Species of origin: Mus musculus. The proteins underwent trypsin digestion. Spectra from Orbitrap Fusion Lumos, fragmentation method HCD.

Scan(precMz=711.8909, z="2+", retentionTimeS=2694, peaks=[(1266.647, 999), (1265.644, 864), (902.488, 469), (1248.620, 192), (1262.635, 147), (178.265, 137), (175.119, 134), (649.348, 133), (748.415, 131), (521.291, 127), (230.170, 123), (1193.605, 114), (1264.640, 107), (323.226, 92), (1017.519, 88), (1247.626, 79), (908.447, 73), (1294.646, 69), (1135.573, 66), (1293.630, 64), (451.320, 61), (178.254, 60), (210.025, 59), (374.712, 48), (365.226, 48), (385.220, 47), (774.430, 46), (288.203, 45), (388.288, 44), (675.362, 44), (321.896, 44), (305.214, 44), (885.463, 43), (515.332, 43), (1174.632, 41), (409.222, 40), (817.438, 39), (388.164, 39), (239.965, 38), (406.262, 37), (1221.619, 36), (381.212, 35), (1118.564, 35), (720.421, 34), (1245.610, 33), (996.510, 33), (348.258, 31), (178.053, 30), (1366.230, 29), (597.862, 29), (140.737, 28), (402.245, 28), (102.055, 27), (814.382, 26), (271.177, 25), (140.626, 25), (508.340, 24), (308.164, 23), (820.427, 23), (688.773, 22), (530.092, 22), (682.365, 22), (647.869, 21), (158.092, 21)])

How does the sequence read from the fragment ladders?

With m/z 711.8909 and charge 2+, the precursor has a neutral mass of 1421.767 Da.

y series | from C-terminus | start H2O + H+ (19.018):
y1 175.119: +156.101 = R
y2 288.203: +113.084 = L/I
y3 402.245: +114.042 = N
y4 515.332: +113.087 = L/I
y5 675.362: +160.030 = C(+57.02)
y6 774.430: +99.068 = V
y7 902.488: +128.058 = Q
y8 1017.519: +115.031 = D
The last y ion falls 405.26 short of MH+, which corresponds to T with the terminal +304.21

b ladder from the N-terminus, baseline proton = 1.007:
b1 406.262: +405.255 = T with the terminal +304.21
b2 521.291: +115.029 = D
b3 649.348: +128.057 = Q
b4 748.415: +99.067 = V
b5 908.447: +160.032 = C(+57.02)
b7 1135.573: +227.126 = a gap that could be A + R, or L/I + N, or Q + V
Remainder from the last b ion to MH+ minus water: 269.19 = a gap that could be L/I + R

(tmtpro)-TDQVC(cam)INLR, calculated mass 1421.762 Da, is the peptide that was matched. The mass differences alone cannot distinguish L from I.

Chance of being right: 99%
Fragment ions:
158.092,y1-NH3
175.119,y1
271.177,y2-NH3
288.203,y2
305.214,intact tag
385.220,y3-NH3
388.164,QVC(cam) internal
402.245,y3
406.262,b1
515.332,y4
521.291,b2
649.348,b3
675.362,y5
720.421,a4
748.415,b4
774.430,y6
885.463,y7-NH3
902.488,y7
908.447,b5
1017.519,y8
1135.573,b7